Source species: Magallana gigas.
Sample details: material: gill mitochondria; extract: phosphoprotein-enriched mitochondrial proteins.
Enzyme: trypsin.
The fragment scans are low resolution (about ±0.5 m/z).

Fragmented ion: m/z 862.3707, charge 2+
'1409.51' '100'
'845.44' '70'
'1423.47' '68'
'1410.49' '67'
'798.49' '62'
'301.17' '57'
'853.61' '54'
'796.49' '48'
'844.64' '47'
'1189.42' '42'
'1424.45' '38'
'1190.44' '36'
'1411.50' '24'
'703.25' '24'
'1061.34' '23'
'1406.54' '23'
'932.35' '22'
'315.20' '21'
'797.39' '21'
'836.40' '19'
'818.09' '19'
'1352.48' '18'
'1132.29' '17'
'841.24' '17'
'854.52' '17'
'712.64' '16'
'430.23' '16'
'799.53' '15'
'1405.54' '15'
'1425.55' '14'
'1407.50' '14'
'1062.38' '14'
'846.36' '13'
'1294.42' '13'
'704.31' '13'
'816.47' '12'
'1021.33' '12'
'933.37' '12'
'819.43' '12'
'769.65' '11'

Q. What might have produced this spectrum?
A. WQGYGAENDSWEPGK (0.99)

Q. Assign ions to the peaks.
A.
ion	m/z
y3 +PGK	301.17
y4 +E	430.23
y6 +SW	703.25
y8 +ND	932.35
y9 +E	1061.34
y10 +A	1132.29
y11 +G	1189.42
y12 +Y	1352.48
y13 +G	1409.51
b2 +WQ	315.20
b9	1021.33
b11 +SW	1294.42
b12 +E	1423.47
b12-H2O	1405.54
b12-NH3	1406.54
p-H2O++	853.61
y6 isotope	704.31
y8 isotope	933.37
y9 isotope	1062.38
y11 isotope	1190.44
b12-NH3 isotope	1407.50
y13 isotope	1410.49
b12 isotope	1424.45

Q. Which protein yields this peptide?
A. Chromo domain-containing protein (A0A8W8N0M4), residues 32 to 46 (other genes whose proteins hold it: 3).

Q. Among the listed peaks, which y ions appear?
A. y3, y4, y6, y8, y9, y10, y11, y12 and y13.

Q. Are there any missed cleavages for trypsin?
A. Missed cleavages: none.

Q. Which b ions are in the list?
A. b2, b9, b11 and b12.